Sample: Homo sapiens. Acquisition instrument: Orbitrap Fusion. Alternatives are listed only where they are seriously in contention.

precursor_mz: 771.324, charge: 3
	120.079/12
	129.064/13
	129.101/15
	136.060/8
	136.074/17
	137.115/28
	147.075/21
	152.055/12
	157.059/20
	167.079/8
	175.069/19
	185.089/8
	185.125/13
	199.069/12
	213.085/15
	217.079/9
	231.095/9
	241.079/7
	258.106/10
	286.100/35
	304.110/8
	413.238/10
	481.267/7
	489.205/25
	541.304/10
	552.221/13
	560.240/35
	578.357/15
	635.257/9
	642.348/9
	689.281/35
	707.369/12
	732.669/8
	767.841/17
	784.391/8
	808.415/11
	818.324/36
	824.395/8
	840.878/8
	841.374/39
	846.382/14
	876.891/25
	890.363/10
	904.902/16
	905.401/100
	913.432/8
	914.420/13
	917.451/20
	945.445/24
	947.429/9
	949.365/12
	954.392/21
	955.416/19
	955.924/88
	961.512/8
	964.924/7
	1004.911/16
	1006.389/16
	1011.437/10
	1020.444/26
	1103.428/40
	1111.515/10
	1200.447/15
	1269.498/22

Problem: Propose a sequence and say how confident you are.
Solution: SSETGAFR[Label:13C(6)15N(4)]VPS[Phospho]PGMEEAGC[Carbamidomethyl]SR[Label:13C(6)15N(4)]
ID confidence: 0.99

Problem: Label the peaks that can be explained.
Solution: 120.08: F immonium, 129.06: int GA, 147.08: a2, 157.06: b2-H2O, 175.07: b2, 185.13: y1, 199.07: int SE-H2O, 213.09: int ET-H2O, 217.08: int SE, 231.10: int ET, 258.11: int EAG, 286.10: b3-H2O, 304.11: b3, 489.21: y4, 552.22: y10^2, 560.24: y5, 635.26: y12-H3PO4^2, 689.28: y6, 767.84: y14-H3PO4^2, 818.32: y7, 841.37: y15-H3PO4^2, 846.38: b8, 876.89: y16-H3PO4^2, 890.36: y15^2, 905.40: y17-H3PO4^2, 917.45: a9, 945.45: b9, 949.37: y8, 954.39: y17^2, 955.92: y18-H3PO4^2, 1004.91: y18^2, 1006.39: y9, 1020.44: y19-H3PO4^2, 1103.43: y10, 1111.52: b11-H3PO4, 1269.50: y12-H3PO4

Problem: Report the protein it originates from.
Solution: BRCA1-A complex subunit RAP80 (UIMC1, Q96RL1), residues 643 to 663.